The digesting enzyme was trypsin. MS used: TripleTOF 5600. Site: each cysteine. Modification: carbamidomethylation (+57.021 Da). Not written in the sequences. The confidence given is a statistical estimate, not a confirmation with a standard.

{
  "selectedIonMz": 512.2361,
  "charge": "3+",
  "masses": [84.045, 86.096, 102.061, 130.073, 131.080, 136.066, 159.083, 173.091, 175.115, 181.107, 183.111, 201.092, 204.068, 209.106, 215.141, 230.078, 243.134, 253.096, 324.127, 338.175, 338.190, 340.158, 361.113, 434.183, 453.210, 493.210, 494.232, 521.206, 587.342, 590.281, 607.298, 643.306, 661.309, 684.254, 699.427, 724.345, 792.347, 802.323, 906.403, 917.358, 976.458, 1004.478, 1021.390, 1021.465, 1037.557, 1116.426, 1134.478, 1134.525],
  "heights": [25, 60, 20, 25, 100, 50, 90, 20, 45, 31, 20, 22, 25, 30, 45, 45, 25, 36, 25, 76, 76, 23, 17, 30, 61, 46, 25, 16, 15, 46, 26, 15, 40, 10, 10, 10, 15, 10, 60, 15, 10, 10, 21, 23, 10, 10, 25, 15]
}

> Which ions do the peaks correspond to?
ion	m/z
imm. E-H2O	84.045
imm. L/I	86.096
a2	131.080
y3	453.210
y5-H2O	643.306
y5	661.309
y12(2+)	724.345
y6	792.347
y7	906.403
y9	1134.478

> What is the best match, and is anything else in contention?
{"SAELLDNMAHDYR": "secure, 99%"}

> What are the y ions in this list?
y3, y5, y6, y7, y9 and y12.

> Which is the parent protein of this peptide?
Z-ring associated protein G (yhcB, A0A377VCD1), residues 59 to 71; the same sequence is also encoded elsewhere (other genes: 2).

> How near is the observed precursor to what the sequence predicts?
Since the calculated m/z is 512.2367, the error works out to -1.1 ppm.

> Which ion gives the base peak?
Assignment for m/z 131.080: a2, i.e. the first 2 residues (SA), charge 1+, minus CO.